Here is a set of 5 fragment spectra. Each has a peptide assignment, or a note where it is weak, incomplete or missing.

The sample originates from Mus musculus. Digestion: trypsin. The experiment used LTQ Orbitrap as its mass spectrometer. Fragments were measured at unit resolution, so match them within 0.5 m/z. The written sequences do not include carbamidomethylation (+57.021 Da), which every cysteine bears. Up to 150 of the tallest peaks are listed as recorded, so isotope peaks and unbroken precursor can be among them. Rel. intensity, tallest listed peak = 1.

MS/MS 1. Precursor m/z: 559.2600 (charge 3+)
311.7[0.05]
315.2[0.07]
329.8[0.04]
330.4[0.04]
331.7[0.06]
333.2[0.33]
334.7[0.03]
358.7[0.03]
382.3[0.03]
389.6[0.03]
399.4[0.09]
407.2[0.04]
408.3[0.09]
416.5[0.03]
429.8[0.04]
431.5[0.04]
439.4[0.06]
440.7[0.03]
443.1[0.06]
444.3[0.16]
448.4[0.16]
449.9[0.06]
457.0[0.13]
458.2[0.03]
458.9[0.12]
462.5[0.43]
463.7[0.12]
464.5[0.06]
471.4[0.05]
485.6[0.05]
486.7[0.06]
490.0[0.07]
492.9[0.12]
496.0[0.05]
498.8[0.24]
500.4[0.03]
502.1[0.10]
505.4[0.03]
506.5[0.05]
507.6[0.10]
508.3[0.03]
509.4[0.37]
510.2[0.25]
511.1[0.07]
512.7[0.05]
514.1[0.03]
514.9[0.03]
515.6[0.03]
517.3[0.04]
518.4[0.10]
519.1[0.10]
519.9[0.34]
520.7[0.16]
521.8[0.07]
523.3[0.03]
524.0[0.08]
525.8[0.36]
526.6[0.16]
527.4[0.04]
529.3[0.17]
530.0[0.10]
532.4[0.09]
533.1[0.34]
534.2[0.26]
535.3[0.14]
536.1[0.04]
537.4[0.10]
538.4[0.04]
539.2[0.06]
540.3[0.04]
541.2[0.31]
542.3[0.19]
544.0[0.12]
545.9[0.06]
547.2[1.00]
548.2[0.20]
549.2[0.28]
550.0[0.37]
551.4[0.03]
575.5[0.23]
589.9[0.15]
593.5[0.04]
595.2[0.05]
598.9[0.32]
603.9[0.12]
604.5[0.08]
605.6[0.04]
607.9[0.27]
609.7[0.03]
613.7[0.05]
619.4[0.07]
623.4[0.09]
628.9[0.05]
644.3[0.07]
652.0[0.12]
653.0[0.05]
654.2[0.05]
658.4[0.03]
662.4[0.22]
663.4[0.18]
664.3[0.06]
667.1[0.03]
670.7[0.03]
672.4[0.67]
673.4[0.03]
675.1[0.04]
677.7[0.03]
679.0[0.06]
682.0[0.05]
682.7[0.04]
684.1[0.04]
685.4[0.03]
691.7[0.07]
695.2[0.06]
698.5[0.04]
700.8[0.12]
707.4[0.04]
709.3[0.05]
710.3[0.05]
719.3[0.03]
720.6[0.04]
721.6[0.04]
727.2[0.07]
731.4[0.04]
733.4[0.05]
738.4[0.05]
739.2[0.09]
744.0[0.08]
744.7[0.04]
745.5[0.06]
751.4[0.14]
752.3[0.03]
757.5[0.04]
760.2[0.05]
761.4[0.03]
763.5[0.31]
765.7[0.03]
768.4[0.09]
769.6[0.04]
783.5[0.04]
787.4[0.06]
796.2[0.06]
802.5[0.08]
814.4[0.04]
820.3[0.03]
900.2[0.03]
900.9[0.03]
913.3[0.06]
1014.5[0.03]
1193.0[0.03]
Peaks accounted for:
* 333.2 = y3
* 462.5 = y4
* 575.5 = y5
* 662.4 = y6
* 763.5 = y7
* 519.1 = y10 2+
* 547.2 = y11 2+
* 814.4 = b8
* 1014.5 = b10
* 607.9 = b12 2+
* 672.4 = b13 2+
* 700.8 = b14 2+
* 751.4 = b15 2+
* 358.7 = b8-H3PO4 2+
* 448.4 = b9-H2O 2+
* 458.9 = b10-H3PO4 2+
* 498.8 = b10-H2O 2+
* 598.9 = b12-H2O 2+
* 623.4 = b13-H3PO4 2+
* 652.0 = b14-H3PO4 2+
Top candidate: S[Phospho]RTASGSSVTSLEGTR (0.55); else SRTAS[Phospho]GSSVTSLEGTR (0.20); else SRT[Phospho]ASGSSVTSLEGTR (0.15); else SRTASGS[Phospho]SVTSLEGTR (0.05)
Too few site-determining ions to place the modification firmly.
Organism: Mus musculus

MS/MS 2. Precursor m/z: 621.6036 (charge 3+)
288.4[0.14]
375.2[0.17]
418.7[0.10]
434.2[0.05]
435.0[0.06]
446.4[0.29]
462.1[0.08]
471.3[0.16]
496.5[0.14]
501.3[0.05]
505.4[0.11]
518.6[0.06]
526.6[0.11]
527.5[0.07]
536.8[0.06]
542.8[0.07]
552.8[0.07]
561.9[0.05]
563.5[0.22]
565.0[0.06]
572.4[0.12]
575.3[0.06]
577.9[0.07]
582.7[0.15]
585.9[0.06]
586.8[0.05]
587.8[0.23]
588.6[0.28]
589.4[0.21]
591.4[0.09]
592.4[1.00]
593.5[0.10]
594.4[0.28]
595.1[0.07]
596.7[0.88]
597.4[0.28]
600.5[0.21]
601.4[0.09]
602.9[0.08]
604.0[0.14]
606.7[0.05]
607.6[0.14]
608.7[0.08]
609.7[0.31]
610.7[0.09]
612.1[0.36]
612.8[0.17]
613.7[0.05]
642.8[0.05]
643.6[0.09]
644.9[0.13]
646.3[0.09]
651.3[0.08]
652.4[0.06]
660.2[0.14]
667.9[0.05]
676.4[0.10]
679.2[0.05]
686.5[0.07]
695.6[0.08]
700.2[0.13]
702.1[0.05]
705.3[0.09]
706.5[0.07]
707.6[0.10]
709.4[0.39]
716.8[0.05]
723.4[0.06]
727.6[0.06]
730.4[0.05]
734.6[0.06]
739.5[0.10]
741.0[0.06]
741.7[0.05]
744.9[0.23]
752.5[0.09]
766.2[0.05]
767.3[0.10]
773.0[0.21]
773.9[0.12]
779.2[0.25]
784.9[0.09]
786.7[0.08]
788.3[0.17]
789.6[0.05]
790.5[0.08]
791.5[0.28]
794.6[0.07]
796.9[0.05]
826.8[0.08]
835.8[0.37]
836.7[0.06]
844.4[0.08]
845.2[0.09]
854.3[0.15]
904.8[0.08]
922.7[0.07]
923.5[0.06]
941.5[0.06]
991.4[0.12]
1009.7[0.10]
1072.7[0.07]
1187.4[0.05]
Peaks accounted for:
* 375.2 = y3
* 446.4 = y4
* 575.3 = y5
* 676.4 = y6
* 791.5 = y7
* 922.7 = y8
* 1009.7 = y9
* 505.4 = y9 2+
* 561.9 = y10 2+
* 854.3 = b8
* 941.5 = b9
* 471.3 = b9 2+
* 536.8 = b10 2+
* 1187.4 = b11
* 594.4 = b11 2+
* 644.9 = b12 2+
* 709.4 = b13 2+
* 744.9 = b14 2+
* 788.3 = b15 2+
* 739.5 = b15-H3PO4 2+
* 835.8 = b16-H2O 2+
* 288.4 = y2 or y5 2+
* 845.2 = b16 2+ or y16-H2O 2+
Top candidate: RGS[Phospho]GDTSISMDTEASIR (0.80); else RGSGDT[Phospho]SISMDTEASIR (0.15)
Too few site-determining ions to place the modification firmly.
Organism: Mus musculus

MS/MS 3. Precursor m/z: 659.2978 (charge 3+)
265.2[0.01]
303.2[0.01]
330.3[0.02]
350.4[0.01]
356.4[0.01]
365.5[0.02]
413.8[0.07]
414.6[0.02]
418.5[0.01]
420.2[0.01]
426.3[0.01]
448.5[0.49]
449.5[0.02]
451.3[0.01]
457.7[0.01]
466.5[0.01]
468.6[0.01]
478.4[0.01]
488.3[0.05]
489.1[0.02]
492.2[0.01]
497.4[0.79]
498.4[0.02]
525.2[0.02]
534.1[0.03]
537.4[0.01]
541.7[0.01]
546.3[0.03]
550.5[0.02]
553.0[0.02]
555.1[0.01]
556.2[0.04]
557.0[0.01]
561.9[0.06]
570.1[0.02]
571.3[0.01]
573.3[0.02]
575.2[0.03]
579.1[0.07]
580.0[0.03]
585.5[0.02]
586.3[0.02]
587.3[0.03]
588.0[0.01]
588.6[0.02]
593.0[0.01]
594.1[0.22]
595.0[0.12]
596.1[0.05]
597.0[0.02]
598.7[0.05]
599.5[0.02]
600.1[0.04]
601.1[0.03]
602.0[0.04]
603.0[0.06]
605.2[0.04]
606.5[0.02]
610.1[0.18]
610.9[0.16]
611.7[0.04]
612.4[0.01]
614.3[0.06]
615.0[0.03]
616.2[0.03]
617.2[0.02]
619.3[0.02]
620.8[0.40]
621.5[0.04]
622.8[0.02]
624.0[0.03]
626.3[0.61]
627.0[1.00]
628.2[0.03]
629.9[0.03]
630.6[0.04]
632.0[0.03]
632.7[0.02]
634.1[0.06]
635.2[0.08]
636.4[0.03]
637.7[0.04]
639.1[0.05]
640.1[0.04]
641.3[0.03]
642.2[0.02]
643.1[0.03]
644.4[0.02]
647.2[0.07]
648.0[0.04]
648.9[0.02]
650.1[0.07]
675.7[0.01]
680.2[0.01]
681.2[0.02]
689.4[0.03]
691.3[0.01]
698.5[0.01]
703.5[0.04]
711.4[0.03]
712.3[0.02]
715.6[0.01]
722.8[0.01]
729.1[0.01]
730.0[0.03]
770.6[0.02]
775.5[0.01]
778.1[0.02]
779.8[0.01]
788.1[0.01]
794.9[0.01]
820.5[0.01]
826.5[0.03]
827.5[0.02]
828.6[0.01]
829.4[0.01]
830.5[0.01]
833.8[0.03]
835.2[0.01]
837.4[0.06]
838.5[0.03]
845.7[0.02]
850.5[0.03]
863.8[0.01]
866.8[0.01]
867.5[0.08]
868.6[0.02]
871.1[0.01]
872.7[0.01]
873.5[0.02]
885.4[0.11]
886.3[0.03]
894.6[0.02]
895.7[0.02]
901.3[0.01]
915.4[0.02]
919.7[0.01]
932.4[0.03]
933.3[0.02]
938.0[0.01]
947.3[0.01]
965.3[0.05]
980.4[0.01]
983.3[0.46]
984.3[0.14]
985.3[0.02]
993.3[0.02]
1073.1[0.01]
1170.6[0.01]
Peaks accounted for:
* 497.4 = y8 2+
* 983.3 = b9
* 448.5 = y8-H3PO4 2+
* 689.4 = b7-H3PO4
* 575.2 = b11-H3PO4 2+
* 885.4 = b9-H3PO4 or y15-H2O 2+
* 627.0 = precursor-H3PO4 3+
* 984.3 = b9 isotope
Top candidate: TSSKESS[Phospho]PVPS[Phospho]PTLDRK (0.35); else TSS[Phospho]KESSPVPS[Phospho]PTLDRK (0.30); else TS[Phospho]SKESSPVPS[Phospho]PTLDRK (0.15); else T[Phospho]SSKESSPVPS[Phospho]PTLDRK (0.10)
Too few site-determining ions to place the modification firmly.
Organism: Mus musculus

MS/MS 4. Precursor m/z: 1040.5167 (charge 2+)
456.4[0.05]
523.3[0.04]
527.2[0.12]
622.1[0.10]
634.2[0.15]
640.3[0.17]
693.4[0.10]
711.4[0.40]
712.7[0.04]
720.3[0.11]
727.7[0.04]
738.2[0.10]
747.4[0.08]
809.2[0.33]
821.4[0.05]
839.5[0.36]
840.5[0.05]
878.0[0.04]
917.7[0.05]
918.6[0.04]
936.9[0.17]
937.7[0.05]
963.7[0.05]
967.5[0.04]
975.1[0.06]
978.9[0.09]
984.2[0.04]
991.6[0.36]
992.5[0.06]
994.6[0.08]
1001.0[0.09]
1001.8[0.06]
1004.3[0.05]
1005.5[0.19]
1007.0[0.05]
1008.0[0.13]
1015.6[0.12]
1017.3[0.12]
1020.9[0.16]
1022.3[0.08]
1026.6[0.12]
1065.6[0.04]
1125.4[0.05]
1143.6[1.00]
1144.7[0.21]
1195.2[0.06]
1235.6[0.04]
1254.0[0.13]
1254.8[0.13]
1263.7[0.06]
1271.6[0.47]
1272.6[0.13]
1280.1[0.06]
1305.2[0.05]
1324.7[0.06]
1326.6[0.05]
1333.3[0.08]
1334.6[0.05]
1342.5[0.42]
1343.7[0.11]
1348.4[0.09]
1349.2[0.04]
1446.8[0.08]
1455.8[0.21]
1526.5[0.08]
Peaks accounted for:
* 634.2 = y6
* 747.4 = y7
* 1143.6 = y11
* 1271.6 = y12
* 1342.5 = y13
* 1455.8 = y14
* 738.2 = b7
* 809.2 = b8
* 1125.4 = y11-H2O
* 1324.7 = y13-H2O
* 527.2 = b6-H3PO4
* 640.3 = b7-H3PO4
* 720.3 = b7-H2O
* 711.4 = b8-H3PO4
* 839.5 = b9-H3PO4
* 1017.3 = b10-NH3
* 1065.6 = b11-H3PO4
* 1235.6 = b13-H3PO4
* 991.6 = precursor-H3PO4 2+
* 840.5 = b9-H3PO4 isotope
* 1144.7 = y11 isotope
* 1272.6 = y12 isotope
* 1343.7 = y13 isotope
Top candidate: S[Phospho]VSEAALAQPEGLLGTDTLK (0.60); else SVS[Phospho]EAALAQPEGLLGTDTLK (0.30)
Too few site-determining ions to place the modification firmly.
Organism: Mus musculus

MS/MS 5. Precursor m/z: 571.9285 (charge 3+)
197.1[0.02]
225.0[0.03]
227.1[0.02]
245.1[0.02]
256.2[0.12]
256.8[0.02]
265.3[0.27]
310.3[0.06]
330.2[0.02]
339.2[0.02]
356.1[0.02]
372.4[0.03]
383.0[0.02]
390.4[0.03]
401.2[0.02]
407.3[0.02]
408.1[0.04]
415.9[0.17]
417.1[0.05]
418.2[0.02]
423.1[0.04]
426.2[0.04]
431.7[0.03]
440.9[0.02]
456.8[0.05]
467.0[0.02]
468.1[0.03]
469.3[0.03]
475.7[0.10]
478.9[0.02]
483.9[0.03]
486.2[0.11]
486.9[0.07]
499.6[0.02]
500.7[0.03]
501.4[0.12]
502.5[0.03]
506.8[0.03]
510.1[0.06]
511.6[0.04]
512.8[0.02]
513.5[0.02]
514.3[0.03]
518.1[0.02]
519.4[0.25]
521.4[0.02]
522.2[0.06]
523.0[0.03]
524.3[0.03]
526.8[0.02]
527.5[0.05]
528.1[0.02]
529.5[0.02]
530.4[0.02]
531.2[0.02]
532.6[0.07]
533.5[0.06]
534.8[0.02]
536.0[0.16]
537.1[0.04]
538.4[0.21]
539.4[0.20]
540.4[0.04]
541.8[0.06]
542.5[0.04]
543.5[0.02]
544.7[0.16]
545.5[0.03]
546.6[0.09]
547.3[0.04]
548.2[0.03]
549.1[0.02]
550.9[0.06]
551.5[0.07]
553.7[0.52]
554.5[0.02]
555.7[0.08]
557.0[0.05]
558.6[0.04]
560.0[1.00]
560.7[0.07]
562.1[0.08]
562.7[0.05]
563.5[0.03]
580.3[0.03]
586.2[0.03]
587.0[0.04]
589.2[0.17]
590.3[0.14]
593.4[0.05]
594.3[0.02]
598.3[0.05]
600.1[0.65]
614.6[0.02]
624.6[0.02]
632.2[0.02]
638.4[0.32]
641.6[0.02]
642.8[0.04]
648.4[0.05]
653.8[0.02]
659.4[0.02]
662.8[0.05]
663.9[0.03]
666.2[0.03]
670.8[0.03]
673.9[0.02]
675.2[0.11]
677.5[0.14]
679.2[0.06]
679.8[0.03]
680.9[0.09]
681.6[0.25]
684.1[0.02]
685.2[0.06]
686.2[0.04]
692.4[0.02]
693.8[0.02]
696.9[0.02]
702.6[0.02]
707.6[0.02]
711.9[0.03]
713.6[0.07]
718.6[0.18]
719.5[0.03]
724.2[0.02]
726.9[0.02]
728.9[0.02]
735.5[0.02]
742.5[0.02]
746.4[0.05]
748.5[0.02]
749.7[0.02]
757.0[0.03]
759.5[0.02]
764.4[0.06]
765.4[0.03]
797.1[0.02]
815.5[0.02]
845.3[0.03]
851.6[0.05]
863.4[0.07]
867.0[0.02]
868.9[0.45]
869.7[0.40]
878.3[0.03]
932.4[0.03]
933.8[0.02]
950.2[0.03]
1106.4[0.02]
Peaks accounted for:
* 390.4 = y3
* 519.4 = y4
* 677.5 = y6
* 356.1 = b3
* 501.4 = y4-H2O
* 553.7 = b11-H2O 2+
* 538.4 = a5
* 475.7 = y9 2+ or b9 2+
* 502.5 = y4-H2O isotope
Top candidate: SST[Phospho]PLPTVSSSAENTR (0.35); else S[Phospho]STPLPTVSSSAENTR (0.30); else SS[Phospho]TPLPTVSSSAENTR (0.25)
Too few site-determining ions to place the modification firmly.
Organism: Mus musculus